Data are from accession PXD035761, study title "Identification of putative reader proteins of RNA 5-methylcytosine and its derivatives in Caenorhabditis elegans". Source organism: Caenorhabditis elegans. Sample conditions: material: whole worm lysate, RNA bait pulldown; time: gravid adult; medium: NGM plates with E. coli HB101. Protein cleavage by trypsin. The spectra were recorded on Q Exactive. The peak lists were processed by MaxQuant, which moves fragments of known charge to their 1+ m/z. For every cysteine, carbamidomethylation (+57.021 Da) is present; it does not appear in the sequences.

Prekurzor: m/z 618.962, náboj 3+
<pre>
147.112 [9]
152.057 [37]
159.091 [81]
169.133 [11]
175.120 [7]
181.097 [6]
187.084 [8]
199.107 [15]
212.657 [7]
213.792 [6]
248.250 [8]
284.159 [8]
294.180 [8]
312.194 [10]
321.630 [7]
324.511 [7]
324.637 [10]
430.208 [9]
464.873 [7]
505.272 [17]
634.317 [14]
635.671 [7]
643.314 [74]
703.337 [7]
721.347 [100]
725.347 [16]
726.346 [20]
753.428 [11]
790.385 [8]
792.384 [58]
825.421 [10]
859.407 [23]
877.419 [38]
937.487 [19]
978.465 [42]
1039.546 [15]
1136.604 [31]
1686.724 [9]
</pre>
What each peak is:
  175.12 y1 +R
  505.27 y4 +QTT
  634.32 y5 +E
  721.35 y6 +S
  792.38 y7 +A
  978.47 y8 +W
  643.31 b6
  790.39 b7 +F
  877.42 b8 +S
  703.34 y6-18
  859.41 b8-18
  430.21 b8-18^2+
  159.09 immonium W
Peptide call: RLDSGNFSWASEQTTR (confidence 99%)
Mods: none; Bond coverage: 8 of 15; Residues whose order the peaks leave open: R1-N6, Q13-T15